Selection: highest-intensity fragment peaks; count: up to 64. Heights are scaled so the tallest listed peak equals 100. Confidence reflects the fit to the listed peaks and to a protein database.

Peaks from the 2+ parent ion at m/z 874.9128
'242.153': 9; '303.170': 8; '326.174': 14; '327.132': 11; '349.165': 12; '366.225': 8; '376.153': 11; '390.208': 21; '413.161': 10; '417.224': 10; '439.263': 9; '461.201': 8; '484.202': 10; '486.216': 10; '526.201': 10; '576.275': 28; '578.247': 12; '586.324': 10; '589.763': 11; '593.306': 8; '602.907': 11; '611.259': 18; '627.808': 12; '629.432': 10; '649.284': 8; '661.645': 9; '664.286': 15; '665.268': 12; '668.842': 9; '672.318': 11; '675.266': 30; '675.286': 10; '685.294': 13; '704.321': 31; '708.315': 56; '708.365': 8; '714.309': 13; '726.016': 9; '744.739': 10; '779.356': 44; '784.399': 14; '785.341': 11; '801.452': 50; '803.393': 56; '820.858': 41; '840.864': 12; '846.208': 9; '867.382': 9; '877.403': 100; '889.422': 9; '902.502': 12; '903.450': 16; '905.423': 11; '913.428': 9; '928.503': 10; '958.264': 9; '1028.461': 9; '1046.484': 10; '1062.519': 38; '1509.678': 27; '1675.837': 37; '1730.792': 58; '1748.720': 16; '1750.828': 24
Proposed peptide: unknown
Measured neutral mass: 1747.811 Da

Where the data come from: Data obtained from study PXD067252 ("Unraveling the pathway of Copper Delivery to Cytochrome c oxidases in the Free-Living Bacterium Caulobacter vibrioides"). organism=Caulobacter vibrioides NA1000. Experimental condition: strain: NA1000; material: whole cells. The proteins were cleaved with trypsin. The instrument was timsTOF Pro.